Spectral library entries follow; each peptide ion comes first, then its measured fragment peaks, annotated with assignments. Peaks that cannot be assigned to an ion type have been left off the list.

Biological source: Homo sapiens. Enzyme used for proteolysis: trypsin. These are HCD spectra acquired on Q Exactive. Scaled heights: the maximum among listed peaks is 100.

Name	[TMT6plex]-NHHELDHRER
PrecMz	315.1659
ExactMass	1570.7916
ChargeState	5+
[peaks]
157.108(2) "y1-H2O"
158.092(2) "y1-NH3"
175.119(23) "y1"
199.779(9) "y4+++"
222.122(2) "y3-NH3++"
225.099(2) "int DH-CO"
230.170(30) "cleaved tag"
230.635(9) "y3++"
232.134(2) "b2-H2O++"
232.627(3) "b2-NH3++"
239.114(2) "int HE-CO"
249.099(3) "int HE-H2O"
253.093(2) "int DH"
267.109(7) "int HE"
275.124(2) "int HH"
286.151(7) "y2-H2O"
287.135(2) "y2-NH3"
290.159(3) "y4-H2O++"
290.651(24) "y4-NH3++"
294.168(5) "int HR"
299.165(100) "y4++"
301.155(2) "b3-NH3++"
304.162(16) "y2"
309.669(11) "b3++"
344.213(41) "b1"
347.673(5) "y5-H2O++"
348.166(2) "y5-NH3++"
356.678(7) "y5++"
365.676(2) "b4-NH3++"
374.190(10) "b4++"
404.214(2) "y6-H2O++"
413.218(3) "y6++"
443.236(10) "y3-NH3"
453.278(18) "a2"
464.246(14) "b2-NH3"
481.272(46) "b2"
580.296(3) "y4-NH3"
//
Certainty: 99%

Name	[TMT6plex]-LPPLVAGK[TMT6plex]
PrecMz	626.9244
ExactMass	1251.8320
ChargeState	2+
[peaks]
171.113(1) "int VA"
183.149(7) "int PL-CO"
195.113(2) "int PP"
211.144(8) "int PL"
230.170(100) "cleaved tag"
308.198(5) "int PPL"
310.213(3) "int PLV"
315.260(32) "a1"
343.254(32) "b1"
376.276(17) "y1"
407.268(9) "int PPLV"
433.298(13) "y2"
440.307(1) "b2"
455.800(21) "y7++"
478.303(1) "int PPLVA"
504.335(22) "y3"
603.404(20) "y4"
716.485(7) "y5"
749.513(1) "b5"
813.542(15) "y6"
910.591(28) "y7"
//
Certainty: 99%

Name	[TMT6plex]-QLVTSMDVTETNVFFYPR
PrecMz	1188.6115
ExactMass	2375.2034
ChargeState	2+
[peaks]
120.081(2) "imm. F"
136.076(1) "imm. Y"
158.092(1) "y1-NH3"
175.119(8) "y1"
213.087(1) "int TE-H2O"
216.098(2) "int TN"
230.170(65) "cleaved tag"
231.097(2) "int TE"
255.145(15) "y2-NH3"
272.171(15) "y2"
330.234(29) "a1"
334.107(2) "int SMD"
358.228(100) "b1"
361.187(1) "int NVF"
418.207(5) "y3-NH3"
435.155(5) "int TSMD"
435.234(7) "y3"
443.317(20) "a2"
444.208(2) "int ETNV"
471.313(68) "b2"
542.387(7) "a3"
570.381(42) "b3"
582.303(6) "y4"
671.429(13) "b4"
729.373(9) "y5"
730.463(1) "a5"
740.447(6) "b5-H2O"
758.459(12) "b5"
828.437(2) "y6"
889.496(2) "b6"
925.453(1) "y7-NH3"
942.482(2) "y7"
1004.527(25) "b7"
1043.525(11) "y8"
1103.601(14) "b8"
1172.584(2) "y9"
1180.099(6) "precursor-NH3++"
1204.648(5) "b9"
1273.616(7) "y10"
1274.631(8) "y10 isotope"
1333.687(2) "b10"
1372.691(31) "y11"
1487.717(5) "y12"
1488.726(7) "y12 isotope"
1548.774(2) "b12"
1618.757(7) "y13"
1705.789(10) "y14"
1806.838(15) "y15"
1807.836(26) "y15 isotope"
1905.901(9) "y16"
1906.900(15) "y16 isotope"
2018.986(6) "y17"
2019.991(12) "y17 isotope"
//
Certainty: 99%

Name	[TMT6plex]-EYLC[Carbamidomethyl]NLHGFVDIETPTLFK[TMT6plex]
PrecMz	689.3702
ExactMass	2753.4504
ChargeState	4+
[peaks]
120.081(12) "imm. F"
133.043(2) "imm. C(cam)"
136.076(4) "imm. Y"
171.113(17) "int TP-CO"
181.097(17) "int TP-H2O"
187.144(5) "int TL-CO"
195.088(6) "int HG"
197.129(3) "int TL-H2O"
199.108(14) "int TP"
201.124(4) "int DI-CO"
205.098(3) "int GF"
215.139(3) "int TL"
223.155(1) "int LH-CO"
229.119(2) "int DI"
230.170(29) "cleaved tag"
251.150(3) "int LH"
294.181(6) "int PTL-H2O"
312.192(2) "int PTL"
342.157(5) "int HGF"
376.276(59) "y1"
417.768(8) "y5++"
419.192(2) "int GFVD"
441.224(3) "int HGFV"
494.284(2) "a2"
504.266(3) "b2-H2O"
522.276(15) "b2"
523.345(100) "y2"
571.288(5) "b7-H2O++"
571.786(5) "b7-H2O++ isotope"
580.292(22) "b7++"
599.798(7) "b8-H2O++"
607.363(2) "a3"
608.803(33) "b8++"
617.350(4) "b3-H2O"
635.360(8) "b3"
636.428(36) "y3"
673.333(4) "b9-H2O++"
673.826(4) "b9-NH3++"
682.337(22) "b9++"
719.466(3) "y4-H2O"
722.864(2) "b10-H2O++"
723.368(3) "b10-H2O++ isotope"
731.871(14) "b10++"
737.477(25) "y4"
780.379(13) "b11-H2O++"
789.385(70) "b11++"
795.391(8) "b4"
816.521(3) "y5-H2O"
834.529(21) "y5"
845.926(10) "b12++"
881.437(4) "a5"
891.421(7) "b5-H2O"
901.939(3) "b13-NH3++"
909.435(17) "b5"
951.965(5) "b14-H2O++"
994.523(10) "a6"
1004.508(8) "b6-H2O"
1022.519(27) "b6"
1159.578(3) "b7"
//
Certainty: 99%